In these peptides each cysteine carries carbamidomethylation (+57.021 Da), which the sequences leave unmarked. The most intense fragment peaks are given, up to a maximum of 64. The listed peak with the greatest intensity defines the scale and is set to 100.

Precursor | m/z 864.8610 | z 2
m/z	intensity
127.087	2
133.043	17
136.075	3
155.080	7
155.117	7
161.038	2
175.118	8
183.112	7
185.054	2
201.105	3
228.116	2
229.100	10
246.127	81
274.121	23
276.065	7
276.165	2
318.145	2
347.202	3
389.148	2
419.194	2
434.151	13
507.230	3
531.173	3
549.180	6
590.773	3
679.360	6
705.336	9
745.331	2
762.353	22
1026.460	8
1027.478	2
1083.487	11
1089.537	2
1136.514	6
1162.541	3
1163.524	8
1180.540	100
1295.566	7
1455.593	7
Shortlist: {"CLCDPGYTGPTCATR": 0.99}
Modified residues: only the fixed ones
Formula: C69H109N21O25S3
Monoisotopic mass: 1727.7066 Da
Intensity explained: 86%
Cleavages seen: 11 of 14
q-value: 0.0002
From protein: Tenascin-X (TNXB, P22105)
Location: 636-650
Taxon: Homo sapiens
Order not fixed by the main ion series: C1-L2, Y7-T8, P10-T11
Annotated peaks: 127.087: internal PG-28 | 133.043: a1 | 136.075: immonium Y | 155.080: internal PG | 175.118: y1 | 246.127: a2 | 274.121: b2 | 276.065: internal CD | 276.165: y2 | 318.145: internal PGY | 347.202: y3 | 389.148: internal LCD | 419.194: internal PGYT | 434.151: b3 | 507.230: y4 | 531.173: b4-18 | 549.180: b4 | 590.773: y11(2+) | 705.336: y6 | 745.331: y7-17 | 762.353: y7 | 1026.460: y9 | 1083.487: y10 | 1180.540: y11 | 1295.566: y12 | 1455.593: y13

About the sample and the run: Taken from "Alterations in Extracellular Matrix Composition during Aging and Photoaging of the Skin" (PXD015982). The analysed material came from Homo sapiens. Sample details: material: skin, forearm (sun-exposed). The peptides result from digestion with trypsin. Run on LTQ Orbitrap Velos.